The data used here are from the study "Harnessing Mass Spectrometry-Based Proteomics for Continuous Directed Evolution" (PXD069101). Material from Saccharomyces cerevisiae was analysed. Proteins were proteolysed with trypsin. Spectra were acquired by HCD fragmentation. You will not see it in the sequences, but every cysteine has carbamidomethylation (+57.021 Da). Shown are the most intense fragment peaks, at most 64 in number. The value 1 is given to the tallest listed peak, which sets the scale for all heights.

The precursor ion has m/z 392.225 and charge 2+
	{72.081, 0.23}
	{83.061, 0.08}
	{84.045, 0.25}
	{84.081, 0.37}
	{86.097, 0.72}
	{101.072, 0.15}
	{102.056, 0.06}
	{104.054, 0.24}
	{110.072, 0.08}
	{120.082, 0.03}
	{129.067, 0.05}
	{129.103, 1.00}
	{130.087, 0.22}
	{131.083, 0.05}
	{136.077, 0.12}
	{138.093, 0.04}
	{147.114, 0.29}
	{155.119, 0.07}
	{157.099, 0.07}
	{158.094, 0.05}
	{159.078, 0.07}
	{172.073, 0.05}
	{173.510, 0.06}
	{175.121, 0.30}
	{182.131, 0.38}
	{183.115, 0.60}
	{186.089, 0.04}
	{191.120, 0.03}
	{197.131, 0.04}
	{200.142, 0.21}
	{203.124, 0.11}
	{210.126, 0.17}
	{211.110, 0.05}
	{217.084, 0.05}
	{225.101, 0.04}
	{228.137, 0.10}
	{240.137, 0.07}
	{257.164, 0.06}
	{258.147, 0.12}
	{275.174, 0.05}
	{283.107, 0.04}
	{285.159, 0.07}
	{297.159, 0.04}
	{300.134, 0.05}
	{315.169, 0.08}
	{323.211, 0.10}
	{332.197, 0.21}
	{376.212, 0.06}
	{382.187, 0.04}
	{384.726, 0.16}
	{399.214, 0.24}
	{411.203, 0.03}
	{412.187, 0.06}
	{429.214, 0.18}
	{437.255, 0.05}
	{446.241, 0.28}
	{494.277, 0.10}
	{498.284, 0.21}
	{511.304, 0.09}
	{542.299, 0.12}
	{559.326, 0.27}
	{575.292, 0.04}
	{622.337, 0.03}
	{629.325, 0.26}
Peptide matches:
* (-17.03)-QLLNGQK	near certain, 99%
Intensity explained: 47%; Protein match: Large ribosomal subunit protein uL13A (RPL16A, P26784); Protein positions: 26-32; Taxon: Saccharomyces cerevisiae; Measured neutral mass: 782.435 Da
Peak identities:
a1: 84.045
immonium K-NH3: 84.081
immonium L/I: 86.097
immonium Q: 101.072
y1-H2O: 129.103
y1-NH3: 130.087
y1: 147.114
a2: 197.131
y2-H2O: 257.164
y2-NH3: 258.147
y2: 275.174
int LNG: 285.159
int NGQ: 300.134
y3-NH3: 315.169
y3: 332.197
y4-NH3: 429.214
y4: 446.241
y5-NH3: 542.299
y5: 559.326